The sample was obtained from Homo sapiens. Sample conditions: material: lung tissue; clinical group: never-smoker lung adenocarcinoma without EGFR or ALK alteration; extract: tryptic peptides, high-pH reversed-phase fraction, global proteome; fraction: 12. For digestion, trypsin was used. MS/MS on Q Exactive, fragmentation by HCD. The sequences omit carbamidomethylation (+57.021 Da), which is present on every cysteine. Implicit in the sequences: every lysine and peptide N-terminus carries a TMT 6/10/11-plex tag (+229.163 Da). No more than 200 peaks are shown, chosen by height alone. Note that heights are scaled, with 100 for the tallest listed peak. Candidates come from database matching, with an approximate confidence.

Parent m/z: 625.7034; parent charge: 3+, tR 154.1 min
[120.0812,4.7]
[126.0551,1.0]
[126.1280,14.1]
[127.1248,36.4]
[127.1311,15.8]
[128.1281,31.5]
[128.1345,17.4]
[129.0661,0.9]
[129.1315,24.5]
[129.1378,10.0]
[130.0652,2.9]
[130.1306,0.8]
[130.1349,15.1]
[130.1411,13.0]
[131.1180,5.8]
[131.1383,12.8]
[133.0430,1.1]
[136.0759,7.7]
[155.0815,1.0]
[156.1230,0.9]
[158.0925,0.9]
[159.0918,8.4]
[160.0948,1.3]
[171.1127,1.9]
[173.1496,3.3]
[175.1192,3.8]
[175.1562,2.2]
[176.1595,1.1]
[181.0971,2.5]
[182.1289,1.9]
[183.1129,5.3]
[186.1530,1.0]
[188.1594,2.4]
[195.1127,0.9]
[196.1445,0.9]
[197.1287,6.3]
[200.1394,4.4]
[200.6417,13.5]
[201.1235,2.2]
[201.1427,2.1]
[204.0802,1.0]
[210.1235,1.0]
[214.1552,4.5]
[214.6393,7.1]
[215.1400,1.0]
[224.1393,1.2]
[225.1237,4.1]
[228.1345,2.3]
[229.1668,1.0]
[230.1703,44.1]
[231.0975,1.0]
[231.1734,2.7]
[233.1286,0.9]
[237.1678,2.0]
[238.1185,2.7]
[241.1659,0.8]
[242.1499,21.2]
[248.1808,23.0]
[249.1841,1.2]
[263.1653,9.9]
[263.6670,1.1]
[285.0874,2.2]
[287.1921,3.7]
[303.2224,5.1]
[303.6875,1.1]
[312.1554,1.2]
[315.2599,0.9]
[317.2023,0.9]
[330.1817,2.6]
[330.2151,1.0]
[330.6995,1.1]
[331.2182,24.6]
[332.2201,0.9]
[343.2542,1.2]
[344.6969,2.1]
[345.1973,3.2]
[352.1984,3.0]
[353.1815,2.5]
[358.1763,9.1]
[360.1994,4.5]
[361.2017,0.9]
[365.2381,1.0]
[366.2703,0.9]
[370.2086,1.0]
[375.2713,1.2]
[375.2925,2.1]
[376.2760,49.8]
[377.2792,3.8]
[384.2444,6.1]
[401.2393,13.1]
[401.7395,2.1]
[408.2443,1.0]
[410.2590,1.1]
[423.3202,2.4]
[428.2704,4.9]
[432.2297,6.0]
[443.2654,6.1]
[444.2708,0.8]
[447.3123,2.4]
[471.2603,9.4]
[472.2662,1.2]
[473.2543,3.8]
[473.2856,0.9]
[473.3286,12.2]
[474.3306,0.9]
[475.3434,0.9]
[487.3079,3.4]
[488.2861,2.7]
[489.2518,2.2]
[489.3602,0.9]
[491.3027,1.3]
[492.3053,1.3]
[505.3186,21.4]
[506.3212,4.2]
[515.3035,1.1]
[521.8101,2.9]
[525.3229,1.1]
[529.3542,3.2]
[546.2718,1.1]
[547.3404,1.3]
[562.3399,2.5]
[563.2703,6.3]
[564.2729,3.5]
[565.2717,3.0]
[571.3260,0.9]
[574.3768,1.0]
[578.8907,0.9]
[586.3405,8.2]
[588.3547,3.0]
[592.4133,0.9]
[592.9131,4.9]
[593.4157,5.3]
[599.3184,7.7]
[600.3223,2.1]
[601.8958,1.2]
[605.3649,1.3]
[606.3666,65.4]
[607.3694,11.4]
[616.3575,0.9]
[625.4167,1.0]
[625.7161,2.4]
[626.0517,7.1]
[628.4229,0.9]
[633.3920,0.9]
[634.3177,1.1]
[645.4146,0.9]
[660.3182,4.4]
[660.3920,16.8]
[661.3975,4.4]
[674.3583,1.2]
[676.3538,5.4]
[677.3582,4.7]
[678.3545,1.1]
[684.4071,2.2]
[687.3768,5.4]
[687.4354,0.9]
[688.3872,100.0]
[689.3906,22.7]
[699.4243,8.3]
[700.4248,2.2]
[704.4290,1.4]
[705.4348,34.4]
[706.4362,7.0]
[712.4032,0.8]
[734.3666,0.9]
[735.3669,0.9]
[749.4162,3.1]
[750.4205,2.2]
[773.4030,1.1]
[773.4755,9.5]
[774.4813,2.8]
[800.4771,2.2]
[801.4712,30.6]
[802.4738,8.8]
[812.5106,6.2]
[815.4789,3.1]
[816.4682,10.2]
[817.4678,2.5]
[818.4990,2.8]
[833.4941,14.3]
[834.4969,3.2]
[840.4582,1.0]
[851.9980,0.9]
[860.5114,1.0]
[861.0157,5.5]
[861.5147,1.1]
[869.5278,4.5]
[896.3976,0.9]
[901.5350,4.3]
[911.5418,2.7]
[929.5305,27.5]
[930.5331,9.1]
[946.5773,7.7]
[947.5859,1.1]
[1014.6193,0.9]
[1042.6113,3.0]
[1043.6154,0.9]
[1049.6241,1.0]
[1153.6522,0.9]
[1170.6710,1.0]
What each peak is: 376.2760 = y1 +K, 505.3186 = y2 +E, 606.3666 = y3 +T, 303.6875 = y3(2+), 705.4348 = y4 +V, 833.4941 = y5 +Q, 946.5773 = y6 +L, 331.2182 = b1 +T, 428.2704 = b2 +P, 525.3229 = b3 +P, 688.3872 = b4 +Y, 801.4712 = b5 +L, 929.5305 = b6 +Q, 1042.6113 = b7 +L, 1170.6710 = b8 +Q, 487.3079 = y2-H2O, 588.3547 = y3-H2O, 815.4789 = y5-H2O, 816.4682 = y5-NH3, 408.2443 = y5-H2O(2+), 410.2590 = b2-H2O, 1153.6522 = b8-NH3, 303.2224 = a1, 660.3920 = a4, 773.4755 = a5, 901.5350 = a6, 1014.6193 = a7, 183.1129 = int(VT-H2O), 195.1127 = int(PP), 200.1394 = int(QV-CO), 201.1235 = int(VT), 214.1552 = int(LQ-CO), 228.1345 = int(QV), 231.0975 = int(TE), 242.1499 = int(LQ), 358.1763 = int(PPY), 370.2086 = int(QLQ), 471.2603 = int(PPYL), 599.3184 = int(PPYLQ), 712.4032 = int(PPYLQL), 136.0759 = Imm-Y, 230.1703 = whole tag, 126.1280 = reporter ion, 127.1248 = reporter ion, 127.1311 = reporter ion, 128.1281 = reporter ion, 128.1345 = reporter ion, 129.1315 = reporter ion, 129.1378 = reporter ion, 130.1306 = reporter ion, 130.1349 = reporter ion, 130.1411 = reporter ion, 131.1383 = reporter ion, 231.1734 = whole tag+i, 332.2201 = b1+i, 377.2792 = y1+i, 472.2662 = int(PPYL)+i, 506.3212 = y2+i, 600.3223 = int(PPYLQ)+i, 607.3694 = y3+i, 661.3975 = a4+i, 689.3906 = b4+i, 706.4362 = y4+i, 774.4813 = a5+i, 802.4738 = b5+i, 817.4678 = y5-NH3+i, 834.4969 = y5+i, 930.5331 = b6+i, 947.5859 = y6+i, 1043.6154 = b7+i
Candidate peptides: {"TPPYLQLQVTEK": "99%"}
Modified residues: only the fixed ones
Elemental formula: C81[13C]8H145N17[15N]2O24
Mass error: -1.9 ppm
Intensity explained: 70%
Cleavages seen: 11 of 11
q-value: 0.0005
Protein: Laminin subunit alpha-5 (LAMA5, O15230)
Protein's organism: Homo sapiens
Observed mass: 1874.088 Da
Order not shown by the fragments: none
Likely also present: DSMIWDCTCIGAGR, 3+, precursor 624.29. Ions: 175.1192 = y1, 360.1994 = y4, 432.2297 = b2, 473.2856 = y5, 563.2703 = b3, 676.3538 = b4, 734.3666 = y7